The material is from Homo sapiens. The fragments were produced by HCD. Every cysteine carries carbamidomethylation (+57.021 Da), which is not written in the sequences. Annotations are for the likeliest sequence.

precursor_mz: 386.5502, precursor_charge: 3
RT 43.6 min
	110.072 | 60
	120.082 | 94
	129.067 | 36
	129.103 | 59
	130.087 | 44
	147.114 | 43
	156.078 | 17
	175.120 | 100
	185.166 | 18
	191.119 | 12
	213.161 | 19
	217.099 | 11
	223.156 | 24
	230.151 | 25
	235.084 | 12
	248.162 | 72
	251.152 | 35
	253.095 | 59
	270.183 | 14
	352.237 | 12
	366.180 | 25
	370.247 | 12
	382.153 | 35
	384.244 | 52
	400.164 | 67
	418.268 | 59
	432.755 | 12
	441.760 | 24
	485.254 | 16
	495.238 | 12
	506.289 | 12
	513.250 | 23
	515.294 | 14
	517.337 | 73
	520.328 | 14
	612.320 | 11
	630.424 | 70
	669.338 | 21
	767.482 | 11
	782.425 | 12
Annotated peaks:
y1+ +K	147.114
y2+ +T	248.162
y4+ +GL	418.268
y5+ +V	517.337
y6+ +L	630.424
y7+ +H	767.482
y7++	384.244
y8++ +D	441.760
y9++ +F	515.294
b2+ +GA	129.067
y1-H2O+	129.103
y1-NH3+	130.087
y2-H2O+	230.151
y8-H2O++	432.755
y9-H2O++	506.289
internal LV-CO	185.166
internal LV	213.161
internal HL-CO	223.156
internal HL	251.152
internal DH	253.095
internal LVG	270.183
internal DHL	366.180
internal FDH	400.164
internal FDHL	513.250
imm(H)	110.072
imm(F)	120.082
Rank 1: GAFDHLVGLTK - 99%
Mods: none
Chemical formula: C53H84N14O15
Calculated mass: 1156.6241 Da
Explained intensity: 78%
Bonds covered: 8 of 10
Protein: Leucine-rich repeat-containing protein 15 (LRRC15, Q8TF66)
Protein positions: 167-177
Taxon: Homo sapiens
Measured neutral mass: 1156.629 Da
Residues whose order the peaks leave open: G1-A2, G8-L9